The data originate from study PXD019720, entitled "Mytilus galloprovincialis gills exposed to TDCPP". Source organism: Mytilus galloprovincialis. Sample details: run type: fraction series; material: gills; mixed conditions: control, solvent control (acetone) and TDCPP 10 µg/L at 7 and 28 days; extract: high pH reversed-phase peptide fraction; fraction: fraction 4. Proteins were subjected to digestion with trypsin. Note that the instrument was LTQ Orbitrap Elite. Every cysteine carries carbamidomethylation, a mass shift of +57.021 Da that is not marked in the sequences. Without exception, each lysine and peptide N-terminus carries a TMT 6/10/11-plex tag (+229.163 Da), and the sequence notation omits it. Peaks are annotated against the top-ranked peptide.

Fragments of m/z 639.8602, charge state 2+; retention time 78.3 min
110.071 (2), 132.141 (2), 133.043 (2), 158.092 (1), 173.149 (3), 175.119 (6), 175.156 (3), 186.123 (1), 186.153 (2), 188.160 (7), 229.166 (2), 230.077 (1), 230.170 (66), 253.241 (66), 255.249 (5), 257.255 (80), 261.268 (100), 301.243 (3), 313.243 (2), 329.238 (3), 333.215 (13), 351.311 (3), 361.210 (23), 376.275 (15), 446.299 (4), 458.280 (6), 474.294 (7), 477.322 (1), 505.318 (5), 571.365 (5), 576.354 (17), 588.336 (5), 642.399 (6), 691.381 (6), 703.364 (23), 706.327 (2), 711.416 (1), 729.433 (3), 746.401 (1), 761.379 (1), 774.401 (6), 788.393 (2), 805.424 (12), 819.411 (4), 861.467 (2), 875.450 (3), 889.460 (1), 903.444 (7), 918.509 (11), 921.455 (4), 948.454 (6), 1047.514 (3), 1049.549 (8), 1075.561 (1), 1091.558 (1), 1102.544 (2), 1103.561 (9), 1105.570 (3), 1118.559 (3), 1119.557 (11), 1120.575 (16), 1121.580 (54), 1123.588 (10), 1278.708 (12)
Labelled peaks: y1 +K at 376.275, y2 +E at 505.318, y3 +A at 576.354, y4 +D at 691.381, y5 +N at 805.424, y6 +I at 918.509, b1 +M at 361.210, b2 +I at 474.294, b3 +N at 588.336, b4 +D at 703.364, b5 +A at 774.401, b6 +E at 903.444, y5-NH3 at 788.393, a1 at 333.215, a2 at 446.299, a5 at 746.401, a6 at 875.450, prec at 1278.708, intact tag at 230.170
Best match: MINDAEK
Match confidence: 0.99
Modified residues: only the fixed ones; Molecular formula: C49[13C]8H97N11[15N]2O17S; Monoisotopic mass: 1277.7055 Da; Precursor mass error: +0.3 ppm; Intensity explained: 34%; Cleavages seen: 6 of 6; Measured neutral mass: 1277.706 Da; Order not shown by the fragments: none